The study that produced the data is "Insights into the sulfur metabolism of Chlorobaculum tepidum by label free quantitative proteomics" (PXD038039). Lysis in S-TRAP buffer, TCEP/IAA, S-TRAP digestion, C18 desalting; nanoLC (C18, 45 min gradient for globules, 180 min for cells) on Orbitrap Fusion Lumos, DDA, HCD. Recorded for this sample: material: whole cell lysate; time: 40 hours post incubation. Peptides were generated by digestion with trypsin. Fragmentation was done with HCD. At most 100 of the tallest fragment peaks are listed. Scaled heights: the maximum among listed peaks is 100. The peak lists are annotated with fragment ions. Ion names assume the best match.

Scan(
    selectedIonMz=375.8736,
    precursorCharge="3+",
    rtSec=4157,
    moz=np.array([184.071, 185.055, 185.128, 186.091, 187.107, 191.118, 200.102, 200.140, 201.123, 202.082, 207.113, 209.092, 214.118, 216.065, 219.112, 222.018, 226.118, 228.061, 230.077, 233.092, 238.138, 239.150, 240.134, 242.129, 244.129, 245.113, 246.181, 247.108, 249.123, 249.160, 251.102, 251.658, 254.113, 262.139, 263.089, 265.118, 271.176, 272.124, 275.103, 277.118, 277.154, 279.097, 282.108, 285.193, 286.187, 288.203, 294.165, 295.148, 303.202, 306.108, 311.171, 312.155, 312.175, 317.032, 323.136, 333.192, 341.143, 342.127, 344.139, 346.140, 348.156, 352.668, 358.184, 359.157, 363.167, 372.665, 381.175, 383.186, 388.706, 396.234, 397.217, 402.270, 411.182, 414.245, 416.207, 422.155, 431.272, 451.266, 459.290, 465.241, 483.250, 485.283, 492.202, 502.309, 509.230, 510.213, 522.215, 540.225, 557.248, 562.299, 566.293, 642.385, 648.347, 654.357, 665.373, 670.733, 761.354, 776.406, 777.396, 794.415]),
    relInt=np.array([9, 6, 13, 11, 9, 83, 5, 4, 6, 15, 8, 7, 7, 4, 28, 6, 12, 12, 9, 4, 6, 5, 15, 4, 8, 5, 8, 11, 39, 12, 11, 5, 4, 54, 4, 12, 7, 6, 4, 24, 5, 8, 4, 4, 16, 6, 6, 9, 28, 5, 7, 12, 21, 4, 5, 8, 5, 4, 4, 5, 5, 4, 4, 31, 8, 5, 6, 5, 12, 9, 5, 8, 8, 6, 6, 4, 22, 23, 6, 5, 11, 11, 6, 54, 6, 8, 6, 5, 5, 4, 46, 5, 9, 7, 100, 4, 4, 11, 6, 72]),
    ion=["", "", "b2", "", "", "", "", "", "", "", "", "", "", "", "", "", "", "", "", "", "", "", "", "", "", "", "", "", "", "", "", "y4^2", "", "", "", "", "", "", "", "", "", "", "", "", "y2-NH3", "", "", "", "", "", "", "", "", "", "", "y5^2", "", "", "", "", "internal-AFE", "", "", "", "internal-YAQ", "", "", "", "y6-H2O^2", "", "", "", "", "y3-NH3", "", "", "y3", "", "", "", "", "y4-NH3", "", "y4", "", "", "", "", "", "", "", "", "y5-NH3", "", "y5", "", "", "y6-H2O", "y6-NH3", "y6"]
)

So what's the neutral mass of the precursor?
A neutral mass of 1124.599 Da follows from (m/z − 1.00728) × 3.

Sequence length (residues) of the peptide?
9 residues in total.

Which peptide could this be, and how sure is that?
- LAFEYAQKR [99%]

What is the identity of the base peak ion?
m/z 665.373 = y5; the last 5 residues (YAQKR), charge 1+.

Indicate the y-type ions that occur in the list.
y3, y4, y5 and y6.

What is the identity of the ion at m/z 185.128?
The peak at m/z 185.128 is assigned to b2, which represents the first 2 residues (LA), charge 1+.